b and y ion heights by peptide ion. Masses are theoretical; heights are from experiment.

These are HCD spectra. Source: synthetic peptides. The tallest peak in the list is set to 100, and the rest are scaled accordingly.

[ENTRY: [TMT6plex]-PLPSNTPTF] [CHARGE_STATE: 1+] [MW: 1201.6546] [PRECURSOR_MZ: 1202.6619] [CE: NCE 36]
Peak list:
267.134 = 3 y2
327.223 = 9 b1
364.187 = 10 y3
440.307 = 100 b2
465.234 = 2 y4
537.360 = 2 b3
624.392 = 14 b4
738.435 = 46 b5
763.362 = 5 y7
839.482 = 14 b6
1037.583 = 1 b8

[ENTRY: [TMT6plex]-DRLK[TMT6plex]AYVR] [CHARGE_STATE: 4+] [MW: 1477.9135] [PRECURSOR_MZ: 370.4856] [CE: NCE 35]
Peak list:
175.119 = 100 y1
251.153 = 38 b2++
274.187 = 30 y2
307.695 = 2 b3++
324.552 = 5 b4+++
345.197 = 49 b1
348.231 = 30 b5+++
378.915 = 60 y7+++
402.585 = 41 b6+++
433.276 = 82 y5++
437.251 = 53 y3
489.819 = 50 y6++
508.288 = 85 y4
521.842 = 4 b5++
603.374 = 9 b6++
614.382 = 9 b3

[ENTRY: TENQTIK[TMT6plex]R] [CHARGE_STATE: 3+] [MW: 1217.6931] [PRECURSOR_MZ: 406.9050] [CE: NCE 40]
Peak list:
175.119 = 62 y1
231.098 = 16 b2
266.692 = 14 y2++
323.234 = 19 y3++
373.758 = 18 y4++
437.787 = 25 y5++
494.809 = 100 y6++
559.330 = 46 y7++
746.509 = 4 y4